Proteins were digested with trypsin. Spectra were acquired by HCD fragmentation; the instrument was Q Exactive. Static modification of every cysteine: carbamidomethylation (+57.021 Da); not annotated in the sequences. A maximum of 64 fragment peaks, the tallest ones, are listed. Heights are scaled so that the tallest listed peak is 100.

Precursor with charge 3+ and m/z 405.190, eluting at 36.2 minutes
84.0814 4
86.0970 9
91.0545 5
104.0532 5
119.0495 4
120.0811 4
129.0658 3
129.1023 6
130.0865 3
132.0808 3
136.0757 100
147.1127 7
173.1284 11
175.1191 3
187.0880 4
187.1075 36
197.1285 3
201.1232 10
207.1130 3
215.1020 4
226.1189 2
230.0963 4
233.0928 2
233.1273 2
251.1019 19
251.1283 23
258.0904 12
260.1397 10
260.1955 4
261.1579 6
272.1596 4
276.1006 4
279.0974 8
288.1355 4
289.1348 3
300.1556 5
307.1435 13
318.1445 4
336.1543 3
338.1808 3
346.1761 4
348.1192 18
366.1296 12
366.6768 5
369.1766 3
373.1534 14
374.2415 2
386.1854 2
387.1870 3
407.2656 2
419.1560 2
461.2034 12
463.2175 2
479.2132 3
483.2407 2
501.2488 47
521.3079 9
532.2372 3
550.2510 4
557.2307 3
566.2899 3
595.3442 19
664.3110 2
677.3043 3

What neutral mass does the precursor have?
M = (m/z − 1.00728) × 3 = 1212.548 Da.

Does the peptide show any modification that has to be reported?
No, none.

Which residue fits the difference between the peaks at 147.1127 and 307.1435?
Spacing 160.0308 -> cysteine (C) with carbamidomethylation, residue mass 160.0306.

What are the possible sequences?
DYSLAYPPCK
ID confidence: 0.99

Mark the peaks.
y1 (147.1127) | y2 (307.1435) | y4 (501.2488) | y4^2 (251.1283) | y5 (664.3110) | b2 (279.0974) | b3 (366.1296) | b4 (479.2132) | b5 (550.2510) | y1-H2O (129.1023) | y1-NH3 (130.0865) | y2-H2O (289.1348) | y3-H2O (386.1854) | y4-H2O (483.2407) | b3-H2O (348.1192) | b4-H2O (461.2034) | b5-H2O (532.2372) | a2 (251.1019) | SL-CO internal (173.1284) | SL internal (201.1232) | PC-CO internal (230.0963) | PC internal (258.0904) | SLA internal (272.1596) | immonium K-NH3 (84.0814) | immonium L/I (86.0970) | immonium Y (136.0757)